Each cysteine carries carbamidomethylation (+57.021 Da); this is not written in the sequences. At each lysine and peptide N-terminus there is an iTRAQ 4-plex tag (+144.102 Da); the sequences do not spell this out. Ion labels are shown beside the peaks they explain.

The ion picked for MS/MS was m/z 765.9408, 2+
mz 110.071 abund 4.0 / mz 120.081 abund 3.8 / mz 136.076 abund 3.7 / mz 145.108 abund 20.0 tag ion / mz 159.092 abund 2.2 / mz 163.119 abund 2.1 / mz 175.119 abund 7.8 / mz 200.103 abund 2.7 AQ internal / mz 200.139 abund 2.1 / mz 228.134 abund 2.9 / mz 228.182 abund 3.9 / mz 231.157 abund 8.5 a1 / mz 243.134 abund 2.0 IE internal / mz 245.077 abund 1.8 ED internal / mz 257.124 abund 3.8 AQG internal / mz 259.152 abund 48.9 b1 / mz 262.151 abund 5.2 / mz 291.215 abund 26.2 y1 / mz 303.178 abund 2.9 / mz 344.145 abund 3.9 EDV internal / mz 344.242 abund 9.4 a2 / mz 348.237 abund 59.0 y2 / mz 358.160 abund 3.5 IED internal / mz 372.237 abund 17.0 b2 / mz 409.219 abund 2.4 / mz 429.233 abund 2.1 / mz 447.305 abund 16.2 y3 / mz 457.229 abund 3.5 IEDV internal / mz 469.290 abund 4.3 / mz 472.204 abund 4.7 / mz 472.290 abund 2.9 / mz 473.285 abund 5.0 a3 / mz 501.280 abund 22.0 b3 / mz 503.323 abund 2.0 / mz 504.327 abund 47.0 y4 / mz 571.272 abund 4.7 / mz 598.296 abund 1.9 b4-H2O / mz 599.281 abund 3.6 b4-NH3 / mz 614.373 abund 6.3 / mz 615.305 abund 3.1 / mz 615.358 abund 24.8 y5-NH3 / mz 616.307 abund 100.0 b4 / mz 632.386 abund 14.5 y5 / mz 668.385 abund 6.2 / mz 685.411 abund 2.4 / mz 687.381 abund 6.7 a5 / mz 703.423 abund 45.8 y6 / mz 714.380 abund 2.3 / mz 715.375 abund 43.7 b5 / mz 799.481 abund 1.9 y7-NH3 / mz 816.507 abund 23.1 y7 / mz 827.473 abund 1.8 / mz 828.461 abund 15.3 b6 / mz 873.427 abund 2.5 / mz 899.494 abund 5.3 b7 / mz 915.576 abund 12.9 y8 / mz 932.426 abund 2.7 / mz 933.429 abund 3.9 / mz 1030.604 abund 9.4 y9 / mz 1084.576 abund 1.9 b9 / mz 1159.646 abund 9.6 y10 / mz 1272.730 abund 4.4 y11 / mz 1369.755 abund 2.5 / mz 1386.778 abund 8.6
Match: NIEDVIAQGVGK
Confidence: high
Alternative assignments: n/a
Modified residues: only the fixed ones
Precursor mass error: +0.9 ppm
Bonds covered: 11 of 11
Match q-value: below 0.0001
Observed mass: 1529.867 Da
Residues the ladder does not order: none

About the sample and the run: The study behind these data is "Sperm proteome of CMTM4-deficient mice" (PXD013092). The sample was prepared from Mus musculus. Conditions of this sample: material: sperm; itraq mix: Cmtm4 knockout and wild type. For digestion, trypsin was used. The instrument used was Q Exactive.